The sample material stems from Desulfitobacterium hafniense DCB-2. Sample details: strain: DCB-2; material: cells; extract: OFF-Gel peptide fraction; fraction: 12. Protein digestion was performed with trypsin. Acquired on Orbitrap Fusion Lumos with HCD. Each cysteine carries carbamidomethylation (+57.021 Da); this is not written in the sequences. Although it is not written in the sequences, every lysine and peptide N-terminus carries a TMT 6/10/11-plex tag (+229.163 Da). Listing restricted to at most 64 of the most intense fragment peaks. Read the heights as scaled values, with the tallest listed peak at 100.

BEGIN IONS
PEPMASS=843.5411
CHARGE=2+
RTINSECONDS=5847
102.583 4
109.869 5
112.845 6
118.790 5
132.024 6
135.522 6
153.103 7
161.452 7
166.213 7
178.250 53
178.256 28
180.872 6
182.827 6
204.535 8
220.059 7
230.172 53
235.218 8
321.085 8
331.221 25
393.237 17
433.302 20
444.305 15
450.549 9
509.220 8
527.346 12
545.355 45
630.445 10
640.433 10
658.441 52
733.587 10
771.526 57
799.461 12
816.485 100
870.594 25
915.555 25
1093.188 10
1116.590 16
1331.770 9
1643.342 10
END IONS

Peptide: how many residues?
It contains 12 residues.

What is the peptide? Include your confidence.
#1 TITLIVPNTAGK | 99%

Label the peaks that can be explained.
433.302	y(2)
816.485	y(6)
915.555	y(7)
331.221	b(1)
444.305	b(2)
545.355	b(3)
658.441	b(4)
771.526	b(5)
870.594	b(6)
799.461	y(6)-NH3
527.346	b(3)-H2O
640.433	b(4)-H2O
630.445	a(4)
230.172	intact tag